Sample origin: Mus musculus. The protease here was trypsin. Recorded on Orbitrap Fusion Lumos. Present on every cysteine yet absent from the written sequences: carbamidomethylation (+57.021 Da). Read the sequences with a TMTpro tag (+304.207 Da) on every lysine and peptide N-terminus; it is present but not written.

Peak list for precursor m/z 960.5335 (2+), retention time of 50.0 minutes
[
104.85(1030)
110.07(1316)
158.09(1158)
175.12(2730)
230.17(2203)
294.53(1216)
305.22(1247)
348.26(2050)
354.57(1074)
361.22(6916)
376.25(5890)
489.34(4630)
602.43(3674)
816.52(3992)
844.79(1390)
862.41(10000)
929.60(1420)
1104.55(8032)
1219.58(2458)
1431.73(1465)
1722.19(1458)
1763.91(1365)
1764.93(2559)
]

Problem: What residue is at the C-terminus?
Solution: R = arginine.

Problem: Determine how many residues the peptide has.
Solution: It has 15 residues.

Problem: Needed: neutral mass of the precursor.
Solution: By the relation M = (m/z − 1.00728) × 2, M is 1919.052 Da.

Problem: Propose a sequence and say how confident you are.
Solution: {"AILVDLEPGTMDSVR": "99%"}

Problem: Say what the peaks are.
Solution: y1 at 175.12; y3 at 361.22; y8 at 862.41; y10 at 1104.55; y11 at 1219.58; y13 at 1431.73; b1 at 376.25; b2 at 489.34; b3 at 602.43; b5 at 816.52; b6 at 929.60; y1-NH3 at 158.09; a1 at 348.26; cleaved tag at 305.22

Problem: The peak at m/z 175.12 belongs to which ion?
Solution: m/z 175.12: y1, the last residue (R), charge 1+.

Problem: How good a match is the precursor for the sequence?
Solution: Taking 960.5252 as the calculated m/z, the error equals +8.6 ppm.

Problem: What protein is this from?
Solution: Tubulin beta-3 chain (Tubb3, Q9ERD7), residues 63 to 77 (other genes whose proteins hold it: 3).

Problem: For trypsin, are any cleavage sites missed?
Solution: No, none.